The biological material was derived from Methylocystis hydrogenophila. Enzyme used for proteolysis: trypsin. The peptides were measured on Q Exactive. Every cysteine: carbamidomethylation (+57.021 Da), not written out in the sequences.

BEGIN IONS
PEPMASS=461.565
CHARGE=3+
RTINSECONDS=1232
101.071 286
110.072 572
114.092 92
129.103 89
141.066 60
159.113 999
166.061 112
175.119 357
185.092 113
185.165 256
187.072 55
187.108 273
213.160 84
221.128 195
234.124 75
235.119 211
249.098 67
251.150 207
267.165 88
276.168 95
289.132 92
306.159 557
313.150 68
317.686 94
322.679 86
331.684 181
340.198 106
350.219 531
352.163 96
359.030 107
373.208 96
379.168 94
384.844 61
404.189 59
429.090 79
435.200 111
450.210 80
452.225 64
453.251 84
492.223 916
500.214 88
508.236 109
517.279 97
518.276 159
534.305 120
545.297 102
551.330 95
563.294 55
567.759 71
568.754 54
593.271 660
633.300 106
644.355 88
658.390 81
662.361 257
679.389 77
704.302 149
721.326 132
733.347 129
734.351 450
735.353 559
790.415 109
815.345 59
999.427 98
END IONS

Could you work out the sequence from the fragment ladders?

Charge 3+ and m/z 461.565 put the neutral mass of the precursor at 1381.673 Da.

Series: y; read from: C-terminus; start: water plus a proton (19.018):
y1 175.119: +156.101 = R
y2 306.159: +131.040 = M
y3 435.200: +129.041 = E
y4 492.223: +57.023 = G
y5 593.271: +101.048 = T
y6 721.326: +128.055 = Q
The last y ion falls 661.35 short of MH+, which corresponds to residues left unassigned

Here is the b series, read from the N-terminus and starting from a proton (1.007):
b2 213.160: +212.153 = a gap that fits L/I + V (order open)
b3 350.219: +137.059 = H
b5 534.305: +184.086 = a gap that fits P + S (order open)
b6 662.361: +128.056 = Q
b7 790.415: +128.054 = Q

From these steps alone: [212.153]H[184.086]QQTGEMR.

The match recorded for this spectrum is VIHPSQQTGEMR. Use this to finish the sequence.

Gap 212.153 -> VI (212.152)
Gap 184.086 -> PS (184.085)
The whole peptide comes to 1381.677 Da, against 1381.673 measured.

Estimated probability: 0.99
Labelled peaks: y4 = 492.22, y5 = 593.27, Imm-H = 110.07, y2 = 306.16, b3 = 350.22, y1 = 175.12, Imm-Q = 101.07, b6 = 662.36, a2 = 185.17, internal HP = 235.12, internal IH = 251.15, b6++ = 331.68, y6-NH3 = 704.30, y6 = 721.33, b5 = 534.31, internal PS = 185.09, y3 = 435.20, y9-H2O++ = 508.24, b7 = 790.42, y11-H2O++ = 633.30, y6-H2O++ = 352.16, y2-NH3 = 289.13, b6-H2O = 644.36, b6-H2O++ = 322.68, b2 = 213.16, internal HPSQ = 450.21, internal PSQ = 313.15, internal GE = 187.07